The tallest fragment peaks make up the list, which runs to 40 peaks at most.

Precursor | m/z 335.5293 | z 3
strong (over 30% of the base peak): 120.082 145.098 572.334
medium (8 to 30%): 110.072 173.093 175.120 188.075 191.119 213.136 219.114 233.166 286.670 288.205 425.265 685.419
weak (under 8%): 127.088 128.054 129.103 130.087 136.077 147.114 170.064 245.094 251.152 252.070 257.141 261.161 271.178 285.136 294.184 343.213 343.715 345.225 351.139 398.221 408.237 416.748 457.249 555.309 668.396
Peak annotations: 175.120: y1 +R | 288.205: y2 +L | 425.265: y3 +H | 213.136: y3²⁺ | 572.334: y4 +F | 286.670: y4²⁺ | 685.419: y5 +L | 343.213: y5²⁺ | 416.748: y6²⁺ +F | 173.093: b2 +TA | 271.178: y2-NH3 | 408.237: y3-NH3 | 555.309: y4-NH3 | 668.396: y5-NH3 | 145.098: a2 | 191.119: internal-AF-CO | 219.114: internal-AF | 233.166: internal-FL-CO | 251.152: internal-HL | 257.141: internal-FH-CO | 261.161: internal-FL | 285.136: internal-FH | 398.221: internal-LFH | 110.072: imm H | 120.082: imm F
Interpretation: TAFLFHLR
ID confidence: firm, 99%
Close rivals: none close
Modified residues: none
Monoisotopic mass: 1003.5603 Da
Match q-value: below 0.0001
Taxon: Bombyx mori
Stretches of unproven order: T1-A2

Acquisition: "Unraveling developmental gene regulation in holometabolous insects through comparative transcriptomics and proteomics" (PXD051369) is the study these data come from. Sample: Bombyx mori. Conditions of this sample: material: whole animal; time: egg, freshly laid (white); stage: egg. Peptides were produced with trypsin as the protease. Precursors were fragmented using HCD; instrument: Orbitrap Exploris 480.